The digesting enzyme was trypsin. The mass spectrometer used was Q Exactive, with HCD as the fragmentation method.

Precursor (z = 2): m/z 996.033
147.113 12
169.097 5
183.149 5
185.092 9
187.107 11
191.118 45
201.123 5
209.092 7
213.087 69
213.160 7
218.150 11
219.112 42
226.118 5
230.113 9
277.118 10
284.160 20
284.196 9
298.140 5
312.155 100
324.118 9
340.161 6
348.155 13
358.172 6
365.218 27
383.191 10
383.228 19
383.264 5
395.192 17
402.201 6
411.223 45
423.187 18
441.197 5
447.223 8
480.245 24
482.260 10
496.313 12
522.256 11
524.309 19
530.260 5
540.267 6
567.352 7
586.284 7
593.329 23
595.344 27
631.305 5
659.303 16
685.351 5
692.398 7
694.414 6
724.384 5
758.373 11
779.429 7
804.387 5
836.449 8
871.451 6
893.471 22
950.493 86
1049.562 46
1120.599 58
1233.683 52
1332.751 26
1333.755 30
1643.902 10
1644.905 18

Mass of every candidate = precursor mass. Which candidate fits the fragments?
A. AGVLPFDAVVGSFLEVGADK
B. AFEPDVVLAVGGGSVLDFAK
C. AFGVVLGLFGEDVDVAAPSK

Answer: B
b and y ions matched in the spectrum: 1 for A, 20 for B and 2 for C.

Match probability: 99%
Peak annotations: [(147.113, "y(1)"), (169.097, "internal-SV-H2O"), (185.092, "internal-PD-CO"), (187.107, "internal-SV"), (191.118, "a(2)"), (201.123, "y(2)-NH3"), (213.087, "internal-PD"), (213.160, "internal-VL"), (218.150, "y(2)"), (219.112, "b(2)"), (277.118, "internal-FE"), (284.196, "internal-VLA"), (312.155, "internal-PDV"), (348.155, "b(3)"), (365.218, "y(3)"), (383.264, "internal-VVLA"), (411.223, "internal-PDVV"), (441.197, "internal-EPDV"), (447.223, "internal-LDFA"), (480.245, "y(4)"), (524.309, "internal-PDVVL"), (593.329, "y(5)"), (595.344, "internal-PDVVLA"), (631.305, "a(6)"), (659.303, "b(6)"), (692.398, "y(6)"), (758.373, "b(7)"), (779.429, "y(7)"), (836.449, "y(8)"), (871.451, "b(8)"), (893.471, "y(9)"), (950.493, "y(10)"), (1049.562, "y(11)"), (1120.599, "y(12)"), (1233.683, "y(13)"), (1332.751, "y(14)"), (1333.755, "y(14) M+1"), (1643.902, "y(17)"), (1644.905, "y(17) M+1")]